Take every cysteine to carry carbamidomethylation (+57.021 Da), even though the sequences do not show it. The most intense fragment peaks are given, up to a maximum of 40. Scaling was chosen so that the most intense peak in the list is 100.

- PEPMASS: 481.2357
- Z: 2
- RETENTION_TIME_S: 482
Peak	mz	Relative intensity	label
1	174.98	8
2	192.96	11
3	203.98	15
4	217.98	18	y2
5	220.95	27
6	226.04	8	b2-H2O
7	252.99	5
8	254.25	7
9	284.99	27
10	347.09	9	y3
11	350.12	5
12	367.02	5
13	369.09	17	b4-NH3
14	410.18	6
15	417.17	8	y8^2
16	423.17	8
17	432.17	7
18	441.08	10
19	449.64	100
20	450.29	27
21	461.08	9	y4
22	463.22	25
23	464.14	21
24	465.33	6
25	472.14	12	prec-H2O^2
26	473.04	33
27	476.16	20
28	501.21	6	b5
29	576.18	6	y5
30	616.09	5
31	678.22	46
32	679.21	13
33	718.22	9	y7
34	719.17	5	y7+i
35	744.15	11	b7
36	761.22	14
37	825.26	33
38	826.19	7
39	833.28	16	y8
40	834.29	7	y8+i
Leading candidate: KDAADNEAK 0.99
Chemical formula: C38H64N12O17; Theoretical neutral mass: 960.4512 Da; Precursor mass error: +5.8 ppm; Backbone bonds with an ion: 6 of 8; Source protein: FKBP-type peptidyl-prolyl cis-trans isomerase FkpA (fkpA, P65765); Taxon: Escherichia coli; Specificity: one end was not made by the enzyme; Stretches of unproven order: A8-K9

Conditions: The sample was prepared from Escherichia coli. Sample details: material: cells. Proteins were proteolysed with trypsin. Acquisition details: instrument LTQ Orbitrap Elite, fragmentation CID. Fragment m/z values are accurate only to about 0.5.